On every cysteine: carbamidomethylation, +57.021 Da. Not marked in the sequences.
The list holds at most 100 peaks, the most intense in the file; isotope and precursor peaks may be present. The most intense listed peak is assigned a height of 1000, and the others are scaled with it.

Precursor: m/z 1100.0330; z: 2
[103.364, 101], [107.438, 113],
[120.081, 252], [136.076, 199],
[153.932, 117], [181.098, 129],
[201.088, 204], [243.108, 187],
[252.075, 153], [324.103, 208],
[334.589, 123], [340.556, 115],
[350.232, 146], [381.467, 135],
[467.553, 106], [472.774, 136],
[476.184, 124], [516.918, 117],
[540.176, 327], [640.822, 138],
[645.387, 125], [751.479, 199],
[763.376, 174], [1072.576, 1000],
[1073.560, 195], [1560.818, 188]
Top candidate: YCTDVFDLLPLVCVVEEK
Est. probability: 90%
Mods: only the fixed ones
Calculated mass: 2198.0639 Da
Precursor error: -5.7 ppm
Protein: Serine/threonine-protein phosphatase (Tb11.01.8740, Q380Z0)
Interpreted peaks: 763.376 [y6], 1072.576 [y9], 1560.818 [y13], 324.103 [b2], 540.176 [b4], 476.184 [internal-CTDV], 120.081 [immonium F], 136.076 [immonium Y]

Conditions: Species of origin: Trypanosoma brucei. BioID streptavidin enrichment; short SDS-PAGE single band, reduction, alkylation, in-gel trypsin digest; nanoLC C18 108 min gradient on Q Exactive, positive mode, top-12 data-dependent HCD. Sample details: material: cells; time: bloodstream form. The protease here was trypsin. The experiment used Q Exactive as its mass spectrometer. Multiply charged fragments may be listed at their singly charged m/z, since the data were charge-deconvoluted.